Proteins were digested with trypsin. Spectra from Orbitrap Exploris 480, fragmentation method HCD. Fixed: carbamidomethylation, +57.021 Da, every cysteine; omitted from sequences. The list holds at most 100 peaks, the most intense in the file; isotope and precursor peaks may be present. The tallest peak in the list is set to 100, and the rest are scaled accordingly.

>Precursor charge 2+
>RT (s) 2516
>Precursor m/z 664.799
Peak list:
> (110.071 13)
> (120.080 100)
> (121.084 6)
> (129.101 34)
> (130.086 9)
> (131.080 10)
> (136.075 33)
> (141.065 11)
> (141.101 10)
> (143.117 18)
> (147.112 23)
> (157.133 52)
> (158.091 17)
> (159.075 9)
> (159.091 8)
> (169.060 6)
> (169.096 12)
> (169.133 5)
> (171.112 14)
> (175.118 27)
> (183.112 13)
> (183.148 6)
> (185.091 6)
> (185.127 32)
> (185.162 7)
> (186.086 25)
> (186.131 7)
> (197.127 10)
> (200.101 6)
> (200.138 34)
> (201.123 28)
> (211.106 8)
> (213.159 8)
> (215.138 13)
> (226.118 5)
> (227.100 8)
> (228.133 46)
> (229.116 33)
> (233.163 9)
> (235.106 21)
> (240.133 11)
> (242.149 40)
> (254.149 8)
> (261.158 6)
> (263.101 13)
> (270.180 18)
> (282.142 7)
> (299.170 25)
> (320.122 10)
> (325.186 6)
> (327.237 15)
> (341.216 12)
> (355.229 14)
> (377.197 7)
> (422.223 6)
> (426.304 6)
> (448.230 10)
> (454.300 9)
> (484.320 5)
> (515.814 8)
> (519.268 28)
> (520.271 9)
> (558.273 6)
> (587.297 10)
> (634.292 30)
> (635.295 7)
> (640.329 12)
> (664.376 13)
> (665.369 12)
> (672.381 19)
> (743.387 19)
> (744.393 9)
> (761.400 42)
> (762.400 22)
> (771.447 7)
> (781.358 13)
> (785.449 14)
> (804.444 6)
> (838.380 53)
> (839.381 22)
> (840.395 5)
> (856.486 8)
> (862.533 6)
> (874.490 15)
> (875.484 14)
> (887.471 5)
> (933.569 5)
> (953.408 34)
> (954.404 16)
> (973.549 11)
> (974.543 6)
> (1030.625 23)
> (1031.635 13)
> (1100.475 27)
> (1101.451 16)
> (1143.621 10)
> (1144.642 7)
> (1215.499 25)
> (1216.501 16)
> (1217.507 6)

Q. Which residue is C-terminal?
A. Arginine, i.e. R.

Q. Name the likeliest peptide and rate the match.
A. IDFDGFDAAMAR
How sure: confident

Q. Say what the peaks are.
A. immonium F (120.080), immonium F+i (121.084), y(1)-17 (158.091), y(1) (175.118), a(2) (201.123), b(2)-18 (211.106), b(2) (229.116), int(FDG) (320.122), y(3) (377.197), y(4) (448.230), y(5) (519.268), y(5)+i (520.271), y(6) (634.292), y(6)+i (635.295), y(7) (781.358), y(8) (838.380), y(8)+i (839.381), y(9) (953.408), y(9)+i (954.404), y(10) (1100.475), y(11) (1215.499), y(11)+i (1216.501), y(11)+2i (1217.507)

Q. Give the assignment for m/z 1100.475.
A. The peak at m/z 1100.475 is the ion y(10), which here means the last 10 residues (FDGFDAAMAR), charge 1+.

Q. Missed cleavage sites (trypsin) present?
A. None.

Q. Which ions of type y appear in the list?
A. y1, y3, y4, y5, y6, y7, y8, y9, y10 and y11.

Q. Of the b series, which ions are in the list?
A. b2.